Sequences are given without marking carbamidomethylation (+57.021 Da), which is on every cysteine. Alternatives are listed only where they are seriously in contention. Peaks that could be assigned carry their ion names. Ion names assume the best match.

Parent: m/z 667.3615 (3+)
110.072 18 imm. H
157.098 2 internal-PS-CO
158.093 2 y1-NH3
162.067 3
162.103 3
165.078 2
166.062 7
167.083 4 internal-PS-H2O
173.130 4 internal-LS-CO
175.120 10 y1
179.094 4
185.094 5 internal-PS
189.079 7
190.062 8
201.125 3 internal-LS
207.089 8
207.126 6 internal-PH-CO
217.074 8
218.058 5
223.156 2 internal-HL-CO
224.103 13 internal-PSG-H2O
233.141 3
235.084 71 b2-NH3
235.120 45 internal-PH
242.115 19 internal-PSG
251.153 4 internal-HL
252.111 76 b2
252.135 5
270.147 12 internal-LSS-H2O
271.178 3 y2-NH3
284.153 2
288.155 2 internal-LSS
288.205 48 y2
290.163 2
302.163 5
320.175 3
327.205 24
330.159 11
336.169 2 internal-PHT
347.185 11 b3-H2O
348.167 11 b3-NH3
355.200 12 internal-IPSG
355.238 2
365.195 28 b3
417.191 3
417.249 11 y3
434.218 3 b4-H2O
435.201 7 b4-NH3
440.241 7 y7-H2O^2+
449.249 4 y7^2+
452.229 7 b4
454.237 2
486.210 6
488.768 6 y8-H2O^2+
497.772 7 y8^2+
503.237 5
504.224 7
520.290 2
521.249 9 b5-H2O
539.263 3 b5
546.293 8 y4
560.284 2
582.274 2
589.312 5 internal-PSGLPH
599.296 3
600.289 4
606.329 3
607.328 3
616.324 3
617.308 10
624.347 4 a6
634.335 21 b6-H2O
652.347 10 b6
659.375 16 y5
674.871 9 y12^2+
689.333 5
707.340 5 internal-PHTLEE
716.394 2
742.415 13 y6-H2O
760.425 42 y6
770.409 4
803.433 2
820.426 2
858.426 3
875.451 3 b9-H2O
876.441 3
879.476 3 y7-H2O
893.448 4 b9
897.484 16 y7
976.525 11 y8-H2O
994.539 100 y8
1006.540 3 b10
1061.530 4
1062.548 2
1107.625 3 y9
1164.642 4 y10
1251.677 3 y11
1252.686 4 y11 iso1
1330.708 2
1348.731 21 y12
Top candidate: NHLSSIPSGLPHTLEELR
Est. probability: 99%
Elemental formula: C87H142N26O28
Calculated mass: 1999.0487 Da
Explained intensity: 80%
Backbone bonds with an ion: 16 of 17
Protein: Leucine-rich repeat transmembrane protein FLRT1 (FLRT1, Q9NZU1)
Location: 187-204
Protein's organism: Homo sapiens
Measured neutral mass: 1999.063 Da
Residues whose order the peaks leave open: N1-H2

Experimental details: The sample originates from Homo sapiens. The peptides come from proteins digested with trypsin. Ion dissociation was performed by HCD.